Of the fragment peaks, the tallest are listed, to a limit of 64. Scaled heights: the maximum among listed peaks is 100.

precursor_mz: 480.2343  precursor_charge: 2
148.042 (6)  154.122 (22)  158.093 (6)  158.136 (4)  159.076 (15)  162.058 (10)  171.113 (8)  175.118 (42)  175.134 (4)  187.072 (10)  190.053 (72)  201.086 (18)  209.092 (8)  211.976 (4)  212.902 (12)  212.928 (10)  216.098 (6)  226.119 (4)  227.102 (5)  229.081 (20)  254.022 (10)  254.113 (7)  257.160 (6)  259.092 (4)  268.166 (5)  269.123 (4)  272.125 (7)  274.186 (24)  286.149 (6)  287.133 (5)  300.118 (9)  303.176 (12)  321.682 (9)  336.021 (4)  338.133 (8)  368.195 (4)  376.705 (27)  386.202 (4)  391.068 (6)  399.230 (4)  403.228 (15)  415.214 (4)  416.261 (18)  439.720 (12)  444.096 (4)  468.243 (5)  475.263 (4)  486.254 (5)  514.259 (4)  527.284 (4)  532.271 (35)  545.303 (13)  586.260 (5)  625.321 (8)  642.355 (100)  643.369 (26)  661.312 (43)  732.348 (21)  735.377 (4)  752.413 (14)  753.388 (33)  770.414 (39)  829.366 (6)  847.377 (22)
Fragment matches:
* 158.093 = y1-NH3+
* 162.058 = a1+
* 175.118 = y1+
* 190.053 = b1+
* 209.092 = PE-H2O internal
* 226.119 = QP internal
* 227.102 = PE internal
* 254.113 = b2-CH4SO+
* 286.149 = y2-NH3+
* 303.176 = y2+
* 321.682 = y5++
* 376.705 = y6-H2O++
* 399.230 = y3-NH3+
* 416.261 = y3+
* 468.243 = QPEL internal
* 545.303 = y4+
* 642.355 = y5+
* 753.388 = y6-NH3+
* 770.414 = y6+
Interpretation: [+42.0106]-M[+15.9949]QPELQR (prob. 99%)
Molecular formula: C39H66N12O14S; Theoretical neutral mass: 958.4542 Da; Precursor error: -0.2 ppm; Bond coverage: 6 of 6; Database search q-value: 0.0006; From protein: Uncharacterized protein (CHLRE_11g480551v5, A0A2K3D8P9); Taxon: Chlamydomonas reinhardtii; Neutral mass: 958.454 Da; Order not fixed by the main ion series: none

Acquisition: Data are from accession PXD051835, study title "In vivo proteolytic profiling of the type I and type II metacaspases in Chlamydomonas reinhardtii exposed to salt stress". The sample derives from Chlamydomonas reinhardtii. The sample: material: cells; extract: N-terminal peptides enriched by strong cation exchange; mix: wild type (light label) and metacaspase mutant (heavy label). Proteolysis: trypsin. Instrument: Q Exactive HF, HCD.